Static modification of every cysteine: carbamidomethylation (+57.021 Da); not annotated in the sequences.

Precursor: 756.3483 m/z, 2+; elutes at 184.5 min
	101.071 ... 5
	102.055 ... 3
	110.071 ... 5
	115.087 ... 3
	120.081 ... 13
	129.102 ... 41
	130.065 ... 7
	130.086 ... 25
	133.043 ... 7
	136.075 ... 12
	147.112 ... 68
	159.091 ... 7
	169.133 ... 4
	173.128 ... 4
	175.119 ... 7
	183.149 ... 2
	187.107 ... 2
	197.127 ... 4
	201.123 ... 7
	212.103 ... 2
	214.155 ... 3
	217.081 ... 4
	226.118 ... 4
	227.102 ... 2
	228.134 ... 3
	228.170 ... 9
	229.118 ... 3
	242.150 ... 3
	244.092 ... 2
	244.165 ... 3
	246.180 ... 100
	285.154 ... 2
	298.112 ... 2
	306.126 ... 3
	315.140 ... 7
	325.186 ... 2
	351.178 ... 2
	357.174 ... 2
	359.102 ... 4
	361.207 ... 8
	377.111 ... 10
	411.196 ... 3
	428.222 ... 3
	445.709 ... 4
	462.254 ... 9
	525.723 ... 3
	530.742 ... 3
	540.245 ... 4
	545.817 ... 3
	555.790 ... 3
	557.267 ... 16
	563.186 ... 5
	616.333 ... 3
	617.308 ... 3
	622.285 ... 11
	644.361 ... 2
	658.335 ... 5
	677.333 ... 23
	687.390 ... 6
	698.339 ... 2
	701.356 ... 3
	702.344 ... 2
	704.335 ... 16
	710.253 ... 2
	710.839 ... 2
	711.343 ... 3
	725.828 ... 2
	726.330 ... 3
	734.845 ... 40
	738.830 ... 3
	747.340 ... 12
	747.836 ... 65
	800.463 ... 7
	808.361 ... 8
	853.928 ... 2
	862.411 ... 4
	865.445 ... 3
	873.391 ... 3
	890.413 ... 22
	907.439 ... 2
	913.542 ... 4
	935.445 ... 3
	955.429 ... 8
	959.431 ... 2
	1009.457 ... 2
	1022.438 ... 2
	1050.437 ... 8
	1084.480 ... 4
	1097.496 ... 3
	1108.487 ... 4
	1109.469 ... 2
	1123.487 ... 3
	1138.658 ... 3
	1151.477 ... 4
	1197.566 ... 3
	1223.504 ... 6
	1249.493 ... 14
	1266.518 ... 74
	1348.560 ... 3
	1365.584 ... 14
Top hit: (carb)-DRLEFWCTDVK, very high
Chemical formula: C66H98N18O21S | Calculated monoisotopic mass: 1510.6875 Da | Error: -3.6 ppm | Share of listed intensity explained: 72% | Source protein: 26S proteasome non-ATPase regulatory subunit 13 (PSMD13, Q9UNM6) | Location: 351-361 | Organism: Homo sapiens | Measured neutral mass: 1510.682 Da
Peak assignments: 147.11 is y1; 246.18 is y2; 361.21 is y3; 462.25 is y4; 622.29 is y5; 808.36 is y6; 955.43 is y7; 1084.48 is y8; 1197.57 is y9; 677.33 is y10(2+); 315.14 is b2; 428.22 is b3; 557.27 is b4; 704.34 is b5; 890.41 is b6; 445.71 is b6(2+); 1050.44 is b7; 525.72 is b7(2+); 1266.52 is b9; 1365.58 is b10; 129.10 is y1-H2O; 130.09 is y1-NH3; 228.17 is y2-H2O; 298.11 is b2-NH3; 411.20 is b3-NH3; 540.25 is b4-NH3; 873.39 is b6-NH3; 1249.49 is b9-NH3; 1348.56 is b10-NH3; 747.34 is precursor-H2O(2+); 747.84 is precursor-NH3(2+); 217.08 is internal TD; 359.10 is internal CTD-H2O; 377.11 is internal CTD; 563.19 is internal WCTD; 102.06 is immonium E; 120.08 is immonium F; 133.04 is immonium C(cam); 159.09 is immonium W

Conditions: The specimen is from Homo sapiens. Sample conditions: material: cell line; strain: 59M. Proteins were proteolysed with trypsin. MS2 fragmentation method: HCD.